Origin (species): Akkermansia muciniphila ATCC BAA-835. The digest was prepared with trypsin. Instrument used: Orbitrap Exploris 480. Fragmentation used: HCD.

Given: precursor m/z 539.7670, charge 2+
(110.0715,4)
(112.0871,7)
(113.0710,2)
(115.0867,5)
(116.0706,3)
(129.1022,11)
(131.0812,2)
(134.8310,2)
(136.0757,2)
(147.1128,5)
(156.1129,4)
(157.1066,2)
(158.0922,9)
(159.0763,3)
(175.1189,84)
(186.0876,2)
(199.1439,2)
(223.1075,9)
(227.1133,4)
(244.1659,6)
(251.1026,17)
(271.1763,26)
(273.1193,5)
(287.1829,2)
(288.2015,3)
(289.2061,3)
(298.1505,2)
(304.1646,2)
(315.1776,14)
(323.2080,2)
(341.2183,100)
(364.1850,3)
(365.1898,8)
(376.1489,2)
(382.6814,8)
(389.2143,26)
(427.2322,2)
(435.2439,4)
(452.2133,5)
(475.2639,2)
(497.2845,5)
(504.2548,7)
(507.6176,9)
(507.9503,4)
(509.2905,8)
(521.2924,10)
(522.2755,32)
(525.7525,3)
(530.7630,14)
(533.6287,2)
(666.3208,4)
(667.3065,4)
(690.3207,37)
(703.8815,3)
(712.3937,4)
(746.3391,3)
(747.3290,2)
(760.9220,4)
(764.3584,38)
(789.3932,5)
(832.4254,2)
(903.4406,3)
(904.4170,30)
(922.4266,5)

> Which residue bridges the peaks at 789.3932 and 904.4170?
Measured gap 115.0238 versus residue mass 115.0269: a match to aspartate (D).

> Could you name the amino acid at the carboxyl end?
Arginine (R).

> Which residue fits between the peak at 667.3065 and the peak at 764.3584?
The gap equals 97.0519 and corresponds to proline (P), which has a residue mass of 97.0528.

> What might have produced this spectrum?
{"ASRPYDVDR": "near certain, 99%"}

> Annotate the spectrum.
112.0871 imm(R-NH3), 131.0812 a(2), 136.0757 imm(Y), 157.1066 y(1)-H2O, 158.0922 y(1)-NH3, 159.0763 b(2), 175.1189 y(1), 273.1193 y(2)-NH3, 287.1829 a(3), 298.1505 b(3)-NH3, 315.1776 b(3), 376.1489 int. PYD, 382.6814 y(6)++, 389.2143 y(3), 504.2548 int. SRPY, 530.7630 precursor-H2O++, 667.3065 y(5), 690.3207 b(6), 747.3290 y(6)-NH3, 764.3584 y(6), 789.3932 b(7), 903.4406 y(7)-NH3, 904.4170 b(8)

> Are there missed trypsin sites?
Missed sites: 0.

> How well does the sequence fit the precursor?
The calculated m/z is 539.7674, so the error is -0.8 ppm.

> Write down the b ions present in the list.
b2, b3, b6, b7 and b8.